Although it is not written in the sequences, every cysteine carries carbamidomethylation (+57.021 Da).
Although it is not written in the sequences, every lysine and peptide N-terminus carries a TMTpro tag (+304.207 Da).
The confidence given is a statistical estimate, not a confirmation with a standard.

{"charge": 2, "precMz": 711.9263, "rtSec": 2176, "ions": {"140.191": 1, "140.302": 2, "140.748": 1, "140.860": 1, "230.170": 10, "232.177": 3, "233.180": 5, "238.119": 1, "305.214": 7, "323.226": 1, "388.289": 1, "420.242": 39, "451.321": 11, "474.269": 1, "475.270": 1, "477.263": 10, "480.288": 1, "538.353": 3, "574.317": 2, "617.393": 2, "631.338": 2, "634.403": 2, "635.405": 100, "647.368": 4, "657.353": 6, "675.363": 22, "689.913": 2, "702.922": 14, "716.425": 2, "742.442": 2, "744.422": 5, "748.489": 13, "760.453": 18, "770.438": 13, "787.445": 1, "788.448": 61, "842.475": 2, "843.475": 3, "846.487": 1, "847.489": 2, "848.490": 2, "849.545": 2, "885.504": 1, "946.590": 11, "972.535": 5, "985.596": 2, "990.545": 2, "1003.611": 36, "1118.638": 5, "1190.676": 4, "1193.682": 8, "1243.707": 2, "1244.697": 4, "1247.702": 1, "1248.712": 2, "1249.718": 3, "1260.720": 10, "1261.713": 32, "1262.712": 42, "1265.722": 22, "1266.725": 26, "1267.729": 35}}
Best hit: DGPTLPSK, 99%
Chemical formula: C51[13C]14H109N11[15N]4O19 | Calculated monoisotopic mass: 1421.8375 Da | Explained intensity: 60% | Cleavages seen: 7 of 7 | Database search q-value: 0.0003 | Source protein: Sodium/potassium/calcium exchanger 2 (Slc24a2, Q8BUN9) | Protein positions: 319-326
Peaks accounted for: y(1)+ 451.32; y(2)+ 538.35; y(3)+ 635.41; y(4)+ 748.49; y(5)+ 849.55; y(6)+ 946.59; y(7)+ 1003.61; b(1)+ 420.24; b(2)+ 477.26; b(3)+ 574.32; b(4)+ 675.36; b(5)+ 788.45; b(6)+ 885.50; b(7)+ 972.54; y(3)-H2O+ 617.39; y(7)-H2O+ 985.60; b(4)-H2O+ 657.35; b(5)-H2O+ 770.44; a(4)+ 647.37; a(5)+ 760.45; p-H2O++ 702.92; whole tag 305.21

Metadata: Organism of origin: Mus musculus. Proximity biotinylation with an Arl13b-TurboID knock-in mouse was used to map the proteome of primary cilia in brain and compare it with kidney cilia. Streptavidin-enriched biotinylated proteins from TurboID and control tissues were quantified by multiplexed TMTpro proteomics after high-pH fractionation. Streptavidin bead enrichment of biotinylated proteins, on-bead trypsin digestion, TMTpro labelling, pooling, high-pH reversed-phase fractionation (6 or 12 fractions); nanoLC on Accucore C18 with FAIMS on Orbitrap Exploris 480 or Ascend, HCD MS2. Recorded for this sample: extract: streptavidin-enriched biotinylated proteins; fraction: fraction 6. Digestion was done with trypsin. Fragmentation was carried out by HCD.